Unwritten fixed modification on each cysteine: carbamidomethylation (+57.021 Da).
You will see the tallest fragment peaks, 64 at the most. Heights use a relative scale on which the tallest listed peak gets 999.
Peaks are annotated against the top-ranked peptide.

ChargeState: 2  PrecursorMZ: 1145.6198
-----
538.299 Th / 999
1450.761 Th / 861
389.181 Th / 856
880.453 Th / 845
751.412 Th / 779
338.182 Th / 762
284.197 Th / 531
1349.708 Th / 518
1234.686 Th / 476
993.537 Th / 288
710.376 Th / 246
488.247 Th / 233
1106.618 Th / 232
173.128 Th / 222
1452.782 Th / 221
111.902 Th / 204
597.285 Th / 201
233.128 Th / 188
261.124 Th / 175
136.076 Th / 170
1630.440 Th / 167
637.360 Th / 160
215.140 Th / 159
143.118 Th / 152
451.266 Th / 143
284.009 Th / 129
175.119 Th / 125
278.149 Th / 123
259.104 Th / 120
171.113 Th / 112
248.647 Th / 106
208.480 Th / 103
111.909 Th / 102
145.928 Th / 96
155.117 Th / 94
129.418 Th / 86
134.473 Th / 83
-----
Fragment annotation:
mz,ion
175.119,y1
338.182,y2
451.266,y3
538.299,y4
751.412,y6
880.453,y7
993.537,y8
1106.618,y9
1234.686,y10
1349.708,y11
1450.761,y12
171.113,b2
284.197,b3
710.376,b7-NH3
143.118,a2
215.140,internal LT
136.076,imm. Y
Best candidate: GIILTDNLTN[Deamidated]QLIENVSIYR (0.95)
Formula: C101H168N26O34
Matched intensity: 67%
Cleavages seen: 13 of 19
Protein: Low density lipoprotein receptor adapter protein 1 (LDLRAP1, Q5SW96)
Location: 96-115
Taxon: Homo sapiens
Measured neutral mass: 2289.225 Da

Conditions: In terms of species, the sample is from Homo sapiens. Cleaved with trypsin. Ions fragmented via HCD.